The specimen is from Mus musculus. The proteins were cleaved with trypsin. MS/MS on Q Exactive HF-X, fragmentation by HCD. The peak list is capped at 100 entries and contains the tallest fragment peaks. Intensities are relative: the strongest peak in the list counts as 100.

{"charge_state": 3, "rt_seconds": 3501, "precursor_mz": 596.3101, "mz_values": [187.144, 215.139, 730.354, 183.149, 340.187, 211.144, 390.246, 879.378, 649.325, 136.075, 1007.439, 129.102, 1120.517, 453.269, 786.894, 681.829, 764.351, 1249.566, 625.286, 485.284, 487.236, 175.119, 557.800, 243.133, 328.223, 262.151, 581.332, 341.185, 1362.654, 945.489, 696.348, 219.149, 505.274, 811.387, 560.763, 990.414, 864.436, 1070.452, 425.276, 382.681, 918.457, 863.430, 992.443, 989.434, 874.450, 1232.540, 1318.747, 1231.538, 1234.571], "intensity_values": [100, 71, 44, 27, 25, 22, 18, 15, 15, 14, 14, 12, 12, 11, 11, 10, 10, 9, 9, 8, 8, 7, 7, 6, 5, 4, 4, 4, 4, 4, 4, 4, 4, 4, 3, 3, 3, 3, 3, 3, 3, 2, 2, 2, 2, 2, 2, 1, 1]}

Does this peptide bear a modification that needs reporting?
No, none to report.

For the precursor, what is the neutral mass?
M = (m/z − 1.00728) × 3 = 1785.908 Da.

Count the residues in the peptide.
16 residues long.

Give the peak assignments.
- 390.246: y(3) +SRK
- 505.274: y(4) +D
- 649.325: y(6) +GS
- 764.351: y(7) +D
- 382.681: y(7)++
- 879.378: y(8) +D
- 1007.439: y(9) +Q
- 1120.517: y(10) +L
- 560.763: y(10)++
- 1249.566: y(11) +E
- 625.286: y(11)++
- 1362.654: y(12) +L
- 681.829: y(12)++
- 730.354: y(13)++ +P
- 487.236: y(13)+++
- 786.894: y(14)++ +L
- 215.139: b(2) +TL
- 328.223: b(3) +L
- 425.276: b(4) +P
- 129.102: y(1)-H2O
- 989.434: y(9)-H2O
- 990.414: y(9)-NH3
- 1232.540: y(11)-NH3
- 187.144: a(2)
- 183.149: internal LP-CO
- 211.144: internal LP
- 243.133: internal LE
- 340.187: internal PLE
- 453.269: internal LPLE
- 581.332: internal PLELQ

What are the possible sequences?
TLLPLELQDDGSDSRK
Chance of being right: 99%
Not ruled out: none in contention